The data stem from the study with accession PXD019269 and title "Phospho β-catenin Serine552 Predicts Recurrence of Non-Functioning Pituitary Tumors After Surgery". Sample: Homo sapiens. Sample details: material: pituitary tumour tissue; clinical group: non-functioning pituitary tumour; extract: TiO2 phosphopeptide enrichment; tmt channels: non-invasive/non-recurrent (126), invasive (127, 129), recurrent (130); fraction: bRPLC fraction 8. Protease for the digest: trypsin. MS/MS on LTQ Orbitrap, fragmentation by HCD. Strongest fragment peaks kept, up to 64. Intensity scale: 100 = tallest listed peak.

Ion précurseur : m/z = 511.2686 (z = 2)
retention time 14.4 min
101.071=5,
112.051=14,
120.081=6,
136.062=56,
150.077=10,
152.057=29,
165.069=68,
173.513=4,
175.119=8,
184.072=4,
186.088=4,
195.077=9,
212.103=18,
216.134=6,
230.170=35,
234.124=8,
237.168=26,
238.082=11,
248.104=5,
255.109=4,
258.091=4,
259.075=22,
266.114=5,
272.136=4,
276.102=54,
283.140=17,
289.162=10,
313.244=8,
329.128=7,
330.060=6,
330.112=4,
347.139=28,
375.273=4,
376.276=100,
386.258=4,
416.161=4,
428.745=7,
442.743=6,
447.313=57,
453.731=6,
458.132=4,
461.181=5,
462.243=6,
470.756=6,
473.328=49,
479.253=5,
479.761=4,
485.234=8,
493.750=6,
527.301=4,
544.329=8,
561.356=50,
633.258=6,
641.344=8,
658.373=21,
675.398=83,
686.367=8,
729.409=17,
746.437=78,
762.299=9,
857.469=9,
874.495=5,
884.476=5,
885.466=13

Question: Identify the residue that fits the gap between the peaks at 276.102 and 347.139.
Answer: Taking the difference yields 71.037, in agreement with alanine (A), residue mass 71.037.

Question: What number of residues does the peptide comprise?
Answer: It contains 7 residues.

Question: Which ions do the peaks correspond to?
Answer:
m/z 376.276: y1
m/z 447.313: y2
m/z 561.356: y3
m/z 675.398: y4
m/z 746.437: y5
m/z 874.495: y6
m/z 276.102: b2
m/z 347.139: b3
m/z 461.181: b4
m/z 544.329: y3-NH3
m/z 658.373: y4-NH3
m/z 729.409: y5-NH3
m/z 857.469: y6-NH3
m/z 212.103: b2-CH4SO
m/z 258.091: b2-H2O
m/z 259.075: b2-NH3
m/z 283.140: b3-CH4SO
m/z 329.128: b3-H2O
m/z 330.112: b3-NH3
m/z 248.104: a2
m/z 186.088: int(AN)
m/z 101.071: Imm-Q
m/z 230.170: intact tag

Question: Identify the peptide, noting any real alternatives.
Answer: M[+15.9949]QANNAK[+229.1629]
Assignment confidence: very high

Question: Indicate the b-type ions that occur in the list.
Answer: b2, b3 and b4.